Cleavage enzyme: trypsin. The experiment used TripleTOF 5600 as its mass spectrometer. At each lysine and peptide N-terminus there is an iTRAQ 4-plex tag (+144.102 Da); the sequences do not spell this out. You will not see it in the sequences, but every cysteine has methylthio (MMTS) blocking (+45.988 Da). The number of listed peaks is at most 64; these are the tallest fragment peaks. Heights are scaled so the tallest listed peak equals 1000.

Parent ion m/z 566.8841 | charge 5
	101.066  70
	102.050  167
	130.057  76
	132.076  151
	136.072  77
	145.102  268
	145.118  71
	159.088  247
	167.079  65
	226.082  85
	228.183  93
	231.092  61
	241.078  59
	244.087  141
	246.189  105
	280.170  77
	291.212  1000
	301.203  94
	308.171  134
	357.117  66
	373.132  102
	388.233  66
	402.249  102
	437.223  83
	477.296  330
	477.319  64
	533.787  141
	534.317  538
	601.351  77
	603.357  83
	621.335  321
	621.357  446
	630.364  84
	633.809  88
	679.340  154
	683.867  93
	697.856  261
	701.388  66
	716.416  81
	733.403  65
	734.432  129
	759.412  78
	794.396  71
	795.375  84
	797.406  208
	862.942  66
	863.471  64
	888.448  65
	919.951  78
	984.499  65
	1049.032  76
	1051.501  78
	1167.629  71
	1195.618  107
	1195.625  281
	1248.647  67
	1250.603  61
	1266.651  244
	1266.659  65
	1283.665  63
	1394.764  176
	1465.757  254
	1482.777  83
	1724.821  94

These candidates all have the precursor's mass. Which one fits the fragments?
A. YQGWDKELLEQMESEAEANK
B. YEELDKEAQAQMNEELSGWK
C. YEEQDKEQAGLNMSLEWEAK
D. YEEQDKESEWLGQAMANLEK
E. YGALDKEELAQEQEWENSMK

B, peptide YEELDKEAQAQMNEELSGWK.

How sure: 99%
Fragment ions: y1 at 291.212, y3 at 534.317, y4 at 621.357, y2 at 477.296, b9^2+ at 697.856, b10 at 1465.757, b8 at 1266.651, b11^2+ at 797.406, b4 at 679.340, b6^2+ at 533.787, b1 at 308.171, y5 at 734.432, b7 at 1195.618, KE internal at 402.249, b12 at 1724.821, ELDK internal at 630.364, b2 at 437.223, y5-H2O at 716.416, b13^2+ at 919.951, b8-H2O at 1248.647, DK internal at 388.233, y6 at 863.471